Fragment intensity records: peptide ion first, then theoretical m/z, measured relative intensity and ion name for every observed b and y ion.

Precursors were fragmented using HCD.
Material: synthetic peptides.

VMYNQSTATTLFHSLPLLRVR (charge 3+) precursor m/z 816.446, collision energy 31
175.119 300 y1
231.116 410 b2
394.180 40 b3
508.222 40 b4
545.846 70 y9 2+
619.380 30 y10 2+
636.281 40 b5
726.446 90 y12 2+
753.509 60 y6
776.970 270 y13 2+
812.488 330 y14 2+
863.012 539 y15 2+
906.528 999 y16 2+
970.557 470 y17 2+
1027.579 689 y18 2+
1109.111 679 y19 2+
1174.631 90 y20 2+

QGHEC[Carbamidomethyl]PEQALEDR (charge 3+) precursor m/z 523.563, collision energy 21
175.119 50 y1
266.640 90 y4 2+
290.146 100 y2
302.158 60 y5 2+
306.613 40 b5 2+
323.146 20 b3
366.188 110 y6 2+
419.188 430 y3
419.661 689 b7 2+
430.709 40 y7 2+
452.189 40 b4
479.235 300 y8 2+
483.690 919 b8 2+
519.209 789 b9 2+
532.273 729 y4
559.251 30 y9 2+
575.751 70 b10 2+
603.310 999 y5
612.219 270 b5
640.272 10 b11 2+
731.368 629 y6
838.315 200 b7
860.411 40 y7
957.464 20 y8
966.373 40 b8
1037.411 50 b9

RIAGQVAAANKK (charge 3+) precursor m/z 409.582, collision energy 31
147.113 20 y1
230.648 10 y4 2+
263.658 90 b5 2+
266.166 70 y5 2+
270.192 40 b2
275.208 70 y2
301.685 100 y6 2+
313.193 40 b6 2+
341.230 90 b3
348.711 20 b7 2+
351.219 20 y7 2+
389.251 80 y3
398.251 190 b4
460.288 200 y4
526.310 999 b5
531.325 450 y5
602.362 500 y6
625.378 260 b6
696.415 40 b7
701.430 90 y7

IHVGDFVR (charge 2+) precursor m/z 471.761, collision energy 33
175.119 280 y1
251.150 999 b2
274.187 30 y2
350.219 150 b3
415.219 190 y7 2+
421.256 390 y3
536.283 30 y4
593.304 679 y5
692.373 799 y6
829.432 20 y7

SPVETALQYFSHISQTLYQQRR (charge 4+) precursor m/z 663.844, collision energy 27
185.092 312 b2
284.160 250 b3
413.203 187 b4
477.260 62 y11 3+
555.294 125 y13 3+
590.315 187 y9 2+
609.648 125 y14 3+
646.857 125 y10 2+
680.830 62 b12 2+
690.029 312 y16 3+
713.708 312 y17 3+
715.387 125 y11 2+
747.391 874 y18 3+
758.903 312 y12 2+
790.405 999 y19 3+
823.428 562 y20 3+
826.430 125 b8
832.437 312 y13 2+
913.968 437 y14 2+
977.998 250 y15 2+
989.494 62 b9
1034.540 125 y16 2+
1070.058 62 y17 2+

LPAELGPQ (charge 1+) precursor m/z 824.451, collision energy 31
147.076 50 y1
211.144 130 b2
244.129 769 y2
282.181 90 b3
301.151 410 y3
411.224 999 b4
414.235 150 y4
524.308 270 b5
543.277 40 y5
581.329 210 b6
711.367 180 y7